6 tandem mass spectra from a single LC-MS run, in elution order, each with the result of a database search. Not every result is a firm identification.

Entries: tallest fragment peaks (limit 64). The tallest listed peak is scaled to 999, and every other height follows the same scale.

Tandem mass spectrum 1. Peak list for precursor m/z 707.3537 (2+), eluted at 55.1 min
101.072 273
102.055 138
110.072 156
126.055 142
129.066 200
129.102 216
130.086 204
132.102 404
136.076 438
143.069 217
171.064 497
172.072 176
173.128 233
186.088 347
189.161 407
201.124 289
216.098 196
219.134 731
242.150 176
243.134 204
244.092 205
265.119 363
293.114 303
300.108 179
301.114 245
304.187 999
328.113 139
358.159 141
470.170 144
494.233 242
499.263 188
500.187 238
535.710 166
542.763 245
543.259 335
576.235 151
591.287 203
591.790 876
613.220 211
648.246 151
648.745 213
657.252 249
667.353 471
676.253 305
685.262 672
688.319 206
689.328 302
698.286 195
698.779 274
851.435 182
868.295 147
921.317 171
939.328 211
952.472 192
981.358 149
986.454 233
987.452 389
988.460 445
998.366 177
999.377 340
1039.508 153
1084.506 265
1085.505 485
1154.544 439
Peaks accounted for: 132.102 [y(1) +L], 499.263 [b(4)], 667.353 [b(6) +PA], 851.435 [b(8) +PS], 952.472 [b(9) +T], 1039.508 [b(10) +S], 1154.544 [b(11) +D], 242.150 [y(2)-H2O], 243.134 [y(2)-NH3], 358.159 [y(3)-NH3], 201.124 [a(2)], 101.072 [immonium Q], 102.055 [immonium E]
Proposed peptide: VENRPAPSTSDQL - fairly high, 90%
Modifications: none; Measured neutral mass: 1412.693 Da; Specificity: one end was not made by the enzyme

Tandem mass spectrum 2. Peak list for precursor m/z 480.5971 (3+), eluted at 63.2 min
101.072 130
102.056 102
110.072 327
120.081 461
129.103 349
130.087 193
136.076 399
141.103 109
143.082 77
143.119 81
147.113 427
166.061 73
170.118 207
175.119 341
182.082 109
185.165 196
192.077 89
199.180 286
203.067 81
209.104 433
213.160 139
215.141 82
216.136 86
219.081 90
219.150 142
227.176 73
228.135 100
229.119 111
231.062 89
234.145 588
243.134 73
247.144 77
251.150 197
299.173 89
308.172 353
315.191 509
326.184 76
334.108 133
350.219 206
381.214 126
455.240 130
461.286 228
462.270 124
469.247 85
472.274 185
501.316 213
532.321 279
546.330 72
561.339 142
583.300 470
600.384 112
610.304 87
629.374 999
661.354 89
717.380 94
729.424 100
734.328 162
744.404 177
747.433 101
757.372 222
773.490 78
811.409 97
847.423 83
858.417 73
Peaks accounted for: 175.119 [y(1) +R], 461.286 [y(3) +TK[Carbamidomethyl]], 532.321 [y(4) +A], 629.374 [y(5) +P], 315.191 [y(5)++], 744.404 [y(6) +D], 209.104 [b(2) +AH], 308.172 [b(3) +V], 455.240 [b(4) +F], 583.300 [b(5) +Q], 811.409 [b(7) +ID], 101.072 [immonium Q], 110.072 [immonium H], 120.081 [immonium F]
Proposed peptide: AHVFQIDPATK[Carbamidomethyl]R - medium, 75% or other - very low, 25%
Measured neutral mass: 1438.769 Da

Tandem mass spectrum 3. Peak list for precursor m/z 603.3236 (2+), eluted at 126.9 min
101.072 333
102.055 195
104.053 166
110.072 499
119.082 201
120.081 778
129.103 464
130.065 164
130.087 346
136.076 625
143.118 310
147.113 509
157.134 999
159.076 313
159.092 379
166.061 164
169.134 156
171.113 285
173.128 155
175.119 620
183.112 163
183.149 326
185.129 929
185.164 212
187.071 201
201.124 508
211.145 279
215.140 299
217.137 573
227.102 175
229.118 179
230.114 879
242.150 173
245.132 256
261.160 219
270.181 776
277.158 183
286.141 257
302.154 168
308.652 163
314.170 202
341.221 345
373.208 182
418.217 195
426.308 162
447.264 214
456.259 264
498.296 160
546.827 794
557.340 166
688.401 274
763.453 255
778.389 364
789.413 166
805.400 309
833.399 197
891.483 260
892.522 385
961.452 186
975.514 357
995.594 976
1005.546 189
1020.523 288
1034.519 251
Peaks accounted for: 147.113 [y(1) +K], 778.389 [y(6)], 891.483 [y(7) +L], 1020.523 [y(8) +E], 185.129 [b(2) +AL], 314.170 [b(3) +E], 498.296 [b(5) +LA], 129.103 [y(1)-H2O], 130.087 [y(1)-NH3], 157.134 [a(2)], 101.072 [immonium Q], 102.055 [immonium E], 104.053 [immonium M], 159.092 [immonium W]
Proposed peptide: ALELAM[Oxidation]VQWK with an M+1 precursor - high, 99%
Modifications: oxidation on M6; Measured neutral mass: 1204.633 Da (M+1 peak)

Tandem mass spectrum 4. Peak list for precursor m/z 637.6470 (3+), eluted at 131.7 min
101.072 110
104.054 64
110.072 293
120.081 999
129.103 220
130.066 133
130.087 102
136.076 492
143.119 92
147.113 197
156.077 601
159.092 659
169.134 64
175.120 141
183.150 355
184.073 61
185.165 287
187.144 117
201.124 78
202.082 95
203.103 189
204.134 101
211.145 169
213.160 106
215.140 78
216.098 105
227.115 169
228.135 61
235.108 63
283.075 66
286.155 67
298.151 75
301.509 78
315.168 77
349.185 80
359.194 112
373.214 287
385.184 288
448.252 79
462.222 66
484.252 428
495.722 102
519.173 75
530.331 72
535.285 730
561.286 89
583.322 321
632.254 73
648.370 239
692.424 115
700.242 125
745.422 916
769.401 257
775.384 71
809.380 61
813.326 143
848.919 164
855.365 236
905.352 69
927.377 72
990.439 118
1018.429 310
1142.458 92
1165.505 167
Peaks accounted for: 175.120 [y(1) +R], 349.185 [y(3) +SS], 448.252 [y(4) +V], 535.285 [y(5) +S], 648.370 [y(6) +I], 745.422 [y(7) +P], 373.214 [y(7)++], 855.365 [b(7)], 1018.429 [b(8) +Y], 1165.505 [b(9) +F], 990.439 [a(8)], 110.072 [immonium H], 120.081 [immonium F], 136.076 [immonium Y]
Proposed peptide: IC[Carbamidomethyl]IHSEDYFPISVSSR with an M+1 precursor - fairly high, 90%
Modifications: carbamidomethylation on C2; Measured neutral mass: 1909.919 Da (M+1 peak)

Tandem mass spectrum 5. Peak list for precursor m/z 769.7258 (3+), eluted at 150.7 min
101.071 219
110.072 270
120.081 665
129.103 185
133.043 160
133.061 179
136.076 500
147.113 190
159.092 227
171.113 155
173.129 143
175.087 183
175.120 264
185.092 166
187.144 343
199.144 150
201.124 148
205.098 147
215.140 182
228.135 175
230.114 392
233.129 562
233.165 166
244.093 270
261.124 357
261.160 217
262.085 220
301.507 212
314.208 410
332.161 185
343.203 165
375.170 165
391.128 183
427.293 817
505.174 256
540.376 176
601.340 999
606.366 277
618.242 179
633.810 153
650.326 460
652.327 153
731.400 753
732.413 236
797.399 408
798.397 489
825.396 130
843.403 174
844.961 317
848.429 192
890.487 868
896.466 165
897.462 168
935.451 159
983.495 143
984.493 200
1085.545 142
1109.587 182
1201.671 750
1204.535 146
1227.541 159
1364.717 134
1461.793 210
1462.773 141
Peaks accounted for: 175.120 [y(1) +R], 343.203 [y(3) +PA], 890.487 [y(8)], 1201.671 [y(11) +PTL], 601.340 [y(11)++], 1364.717 [y(12) +Y], 1461.793 [y(13) +P], 731.400 [y(13)++], 844.961 [y(16)++ +GGL], 244.093 [b(2) +DQ], 391.128 [b(3) +M[Oxidation]], 505.174 [b(4) +N], 332.161 [y(6)-NH3++], 228.135 [internal-IGG], 375.170 [internal-M[Oxidation]NI], 101.071 [immonium Q], 110.072 [immonium H], 136.076 [immonium Y]
Proposed peptide: DQM[Oxidation]NIGGLPYPTLPLHEAPAR with an M+1 precursor - high, 99%
Modifications: oxidation on M3; Measured neutral mass: 2306.156 Da (M+1 peak)

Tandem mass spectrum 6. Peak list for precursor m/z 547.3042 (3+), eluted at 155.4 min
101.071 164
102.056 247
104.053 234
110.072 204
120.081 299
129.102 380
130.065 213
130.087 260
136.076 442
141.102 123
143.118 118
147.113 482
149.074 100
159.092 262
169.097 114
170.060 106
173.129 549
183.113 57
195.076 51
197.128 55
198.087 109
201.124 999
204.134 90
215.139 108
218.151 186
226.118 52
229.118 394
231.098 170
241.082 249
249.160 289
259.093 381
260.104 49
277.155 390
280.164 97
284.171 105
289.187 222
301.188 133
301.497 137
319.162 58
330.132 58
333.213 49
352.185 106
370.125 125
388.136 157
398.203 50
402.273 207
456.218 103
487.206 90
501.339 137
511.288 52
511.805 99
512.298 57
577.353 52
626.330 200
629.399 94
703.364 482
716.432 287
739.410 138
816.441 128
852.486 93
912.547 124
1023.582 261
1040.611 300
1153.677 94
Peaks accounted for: 147.113 [y(1) +K], 218.151 [y(2) +A], 289.187 [y(3) +A], 402.273 [y(4) +L], 501.339 [y(5) +V], 629.399 [y(6) +Q], 716.432 [y(7) +S], 912.547 [y(9) +T[Dehydrated]L], 1040.611 [y(10) +Q], 1153.677 [y(11) +I], 577.353 [y(11)++], 229.118 [b(2) +VE], 487.206 [b(4) +EE], 129.102 [y(1)-H2O], 130.087 [y(1)-NH3], 1023.582 [y(10)-NH3], 511.805 [y(10)-H2O++], 512.298 [y(10)-NH3++], 201.124 [a(2)], 370.125 [internal-EEE-H2O], 388.136 [internal-EEE], 101.071 [immonium Q], 102.056 [immonium E]
Proposed peptide: VEEEIQT[Dehydrated]LSQVLAAK - fairly high, 85% or other - very low, 15%
Modifications: dehydration on T7; Measured neutral mass: 1638.891 Da

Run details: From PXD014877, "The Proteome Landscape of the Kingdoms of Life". Sample conditions: organism: Gallus gallus; fraction: high-pH fraction 7. The digest was prepared with trypsin. The measurements used Q Exactive as the mass spectrometer and HCD for fragmentation.